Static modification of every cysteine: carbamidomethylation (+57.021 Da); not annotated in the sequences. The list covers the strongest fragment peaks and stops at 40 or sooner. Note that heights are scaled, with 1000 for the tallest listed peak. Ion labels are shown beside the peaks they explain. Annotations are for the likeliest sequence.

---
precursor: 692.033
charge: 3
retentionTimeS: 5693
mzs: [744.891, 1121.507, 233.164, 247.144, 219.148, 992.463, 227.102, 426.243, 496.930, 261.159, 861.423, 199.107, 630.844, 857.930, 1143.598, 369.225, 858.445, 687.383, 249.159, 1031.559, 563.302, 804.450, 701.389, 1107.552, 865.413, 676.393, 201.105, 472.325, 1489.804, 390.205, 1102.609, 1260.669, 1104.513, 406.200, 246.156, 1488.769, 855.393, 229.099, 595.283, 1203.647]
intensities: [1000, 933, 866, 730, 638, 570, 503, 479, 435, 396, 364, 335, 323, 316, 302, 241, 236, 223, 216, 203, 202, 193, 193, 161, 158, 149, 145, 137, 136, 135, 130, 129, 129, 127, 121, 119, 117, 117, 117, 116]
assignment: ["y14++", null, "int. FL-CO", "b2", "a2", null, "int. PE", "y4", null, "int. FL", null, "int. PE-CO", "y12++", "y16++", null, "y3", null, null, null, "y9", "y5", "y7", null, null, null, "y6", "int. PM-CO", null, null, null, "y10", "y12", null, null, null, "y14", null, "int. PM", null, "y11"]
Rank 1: VFLPEPMGTANIQLHGPPR, almost certain
Modified residues: none
Chemical formula: C94H148N26O25S
Explained intensity: 60%
Backbone bonds with an ion: 12 of 18
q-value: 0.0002
Taxon: Homo sapiens
Cleavage: one end was not made by the enzyme

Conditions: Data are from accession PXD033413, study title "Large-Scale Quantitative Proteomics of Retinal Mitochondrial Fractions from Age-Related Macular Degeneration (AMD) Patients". In terms of species, the sample is from Homo sapiens. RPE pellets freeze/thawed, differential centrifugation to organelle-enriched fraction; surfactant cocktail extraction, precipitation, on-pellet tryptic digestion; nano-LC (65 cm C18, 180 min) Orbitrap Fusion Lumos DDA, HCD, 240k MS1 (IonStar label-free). Experimental condition: material: retinal pigment epithelium, organelle-enriched fraction; clinical group: early AMD (Minnesota Grading System stage 2). The proteins had been digested by trypsin. MS/MS acquired on Orbitrap Fusion Lumos.